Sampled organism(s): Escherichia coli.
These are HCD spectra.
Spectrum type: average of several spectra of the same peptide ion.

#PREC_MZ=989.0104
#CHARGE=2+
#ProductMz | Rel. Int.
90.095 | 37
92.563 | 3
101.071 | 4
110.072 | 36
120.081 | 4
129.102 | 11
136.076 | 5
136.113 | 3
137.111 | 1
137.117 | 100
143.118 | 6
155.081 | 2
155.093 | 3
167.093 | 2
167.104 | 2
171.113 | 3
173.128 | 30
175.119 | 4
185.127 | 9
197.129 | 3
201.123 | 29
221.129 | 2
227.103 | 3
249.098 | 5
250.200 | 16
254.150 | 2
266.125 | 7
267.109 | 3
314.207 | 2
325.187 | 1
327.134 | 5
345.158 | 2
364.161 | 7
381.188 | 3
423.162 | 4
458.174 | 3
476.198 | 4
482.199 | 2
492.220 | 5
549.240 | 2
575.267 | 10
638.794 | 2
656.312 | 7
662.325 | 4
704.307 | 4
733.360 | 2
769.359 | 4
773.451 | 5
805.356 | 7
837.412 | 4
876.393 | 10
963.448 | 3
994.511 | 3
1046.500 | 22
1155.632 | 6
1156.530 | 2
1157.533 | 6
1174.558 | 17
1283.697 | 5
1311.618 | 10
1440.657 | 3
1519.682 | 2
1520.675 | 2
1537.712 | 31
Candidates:
- SLLK[Label:13C(6)15N(2)]PEHQGLATEVMC[Carbamidomethyl]R (prob. 0.65)
- RGMM[Oxidation]GEALNRLSQTQLR (prob. 0.20)
Fragment assignments (first sequence):
ion	m/z
imm. Q	101.07
imm. H	110.07
a2	173.13
y1	175.12
b2	201.12
b3	314.21
b12	1283.70